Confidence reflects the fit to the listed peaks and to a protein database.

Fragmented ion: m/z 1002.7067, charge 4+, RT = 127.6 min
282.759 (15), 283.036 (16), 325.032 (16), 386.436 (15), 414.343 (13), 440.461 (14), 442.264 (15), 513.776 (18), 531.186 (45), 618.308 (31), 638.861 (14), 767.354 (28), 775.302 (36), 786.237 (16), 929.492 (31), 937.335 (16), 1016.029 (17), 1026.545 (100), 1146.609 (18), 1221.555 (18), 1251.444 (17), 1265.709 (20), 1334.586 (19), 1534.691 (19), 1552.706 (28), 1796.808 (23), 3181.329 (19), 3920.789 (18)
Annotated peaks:
  618.308 y6
  929.492 y9 +PTL
  1026.545 y10 +P
  513.776 y10²⁺
  1552.706 b15
  1796.808 b17 +PF
  1534.691 b15-H2O
  531.186 PTC(+57.02)GD internal
Top hit: GNAAVEC(+57.02)LAHGQWSAPFPTC(+57.02)GDPLGC(+57.02)NNPPTLADGDIK (confidence 60%)

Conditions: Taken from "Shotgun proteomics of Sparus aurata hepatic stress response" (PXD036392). This sample is of Sparus aurata origin. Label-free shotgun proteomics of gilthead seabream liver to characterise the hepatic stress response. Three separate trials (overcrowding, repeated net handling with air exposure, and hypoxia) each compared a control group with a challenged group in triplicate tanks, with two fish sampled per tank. Sample conditions: material: liver; trial: net handling; time: 45 days. The sample was digested using trypsin. The peptides were measured on Q Exactive.